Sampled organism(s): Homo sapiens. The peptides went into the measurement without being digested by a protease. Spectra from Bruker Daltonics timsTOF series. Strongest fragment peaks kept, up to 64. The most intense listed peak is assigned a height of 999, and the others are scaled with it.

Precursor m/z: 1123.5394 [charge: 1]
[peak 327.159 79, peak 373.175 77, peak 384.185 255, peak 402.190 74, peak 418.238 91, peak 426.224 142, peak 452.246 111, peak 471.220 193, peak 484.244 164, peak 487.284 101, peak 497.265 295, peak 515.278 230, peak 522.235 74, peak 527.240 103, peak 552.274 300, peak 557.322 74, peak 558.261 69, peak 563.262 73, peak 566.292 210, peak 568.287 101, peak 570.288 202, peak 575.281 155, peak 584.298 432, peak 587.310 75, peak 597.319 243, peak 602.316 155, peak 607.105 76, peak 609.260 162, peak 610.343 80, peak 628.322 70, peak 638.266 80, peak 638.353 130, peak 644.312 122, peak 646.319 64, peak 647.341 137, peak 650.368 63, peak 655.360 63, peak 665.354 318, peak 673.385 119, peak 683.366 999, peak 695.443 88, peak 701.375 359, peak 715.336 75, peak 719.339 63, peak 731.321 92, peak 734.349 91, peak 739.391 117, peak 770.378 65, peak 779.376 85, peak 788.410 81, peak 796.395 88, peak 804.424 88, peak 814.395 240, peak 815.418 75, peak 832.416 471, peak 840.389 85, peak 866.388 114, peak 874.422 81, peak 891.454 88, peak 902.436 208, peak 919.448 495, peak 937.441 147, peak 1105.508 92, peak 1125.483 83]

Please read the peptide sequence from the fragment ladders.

The precursor at m/z 1123.5394, charge 1+, has a neutral mass of 1122.532 Da.

y ladder (C-terminus first), start = water + proton (19.018):
y ion 522.235: +503.217 = a gap (residues unknown)
y ion 609.260: +87.025 = S
y ion 779.376: +170.116 = a gap (could be A + V, or G + L/I, in either order)
y ion 937.441: +158.065 = a gap (could be A + S, or G + T, in either order)
From the final y ion to the full peptide (MH+): 186.10 = a gap (could be W, or S + V, in either order)

The b ladder begins at 1.007 (a proton) and is read from the N-terminus:
b ion 402.190: +401.183 = a gap (residues unknown)
b ion 515.278: +113.088 = L/I
b ion 602.316: +87.038 = S
b ion 701.375: +99.059 = V
b ion 832.416: +131.041 = M
b ion 919.448: +87.032 = S
From the last b ion to the whole peptide (MH+, less water): 186.08 = W

b 402.190 plus y 779.376 differs from the neutral mass plus two protons by 57.02 = G

Reading, N- to C-terminus: [186.10 Da][158.065 Da]GLSVMSW (unresolved stretches are given as masses). Read L as L or I.

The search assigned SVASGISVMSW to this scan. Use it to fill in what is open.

SV weighs 186.100, for the gap of 186.10.
AS weighs 158.069, for the gap of 158.065.
Its calculated mass is 1122.538 Da, and the precursor gives 1122.532.

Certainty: 99%
Assigned peaks:
m/z 384.19: b5-H2O
m/z 402.19: b5
m/z 487.28: a6
m/z 497.27: b6-H2O
m/z 515.28: b6
m/z 522.24: y4
m/z 584.30: b7-H2O
m/z 602.32: b7
m/z 609.26: y5
m/z 673.39: a8
m/z 683.37: b8-H2O
m/z 701.38: b8
m/z 779.38: y7
m/z 804.42: a9
m/z 814.40: b9-H2O
m/z 832.42: b9
m/z 866.39: y8
m/z 891.45: a10
m/z 919.45: b10
m/z 937.44: y9
m/z 1105.51: prec-H2O